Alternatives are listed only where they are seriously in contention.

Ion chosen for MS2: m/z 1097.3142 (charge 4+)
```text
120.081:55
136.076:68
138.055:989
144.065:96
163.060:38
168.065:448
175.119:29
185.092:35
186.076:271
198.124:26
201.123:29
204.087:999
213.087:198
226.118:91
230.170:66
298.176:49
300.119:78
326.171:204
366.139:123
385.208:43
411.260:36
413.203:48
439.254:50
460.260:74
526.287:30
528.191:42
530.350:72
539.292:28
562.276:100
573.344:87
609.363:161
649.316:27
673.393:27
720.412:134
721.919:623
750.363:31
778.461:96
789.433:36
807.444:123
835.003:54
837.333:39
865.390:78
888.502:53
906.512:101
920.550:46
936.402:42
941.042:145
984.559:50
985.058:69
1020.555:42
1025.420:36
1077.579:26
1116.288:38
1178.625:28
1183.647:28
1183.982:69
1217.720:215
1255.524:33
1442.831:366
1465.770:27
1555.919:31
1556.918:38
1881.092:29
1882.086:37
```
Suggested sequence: no confident match

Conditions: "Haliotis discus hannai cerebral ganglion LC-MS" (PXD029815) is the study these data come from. The sample is from Haliotis discus hannai. The proteins underwent trypsin digestion. Run on LTQ FT, fragmented with HCD.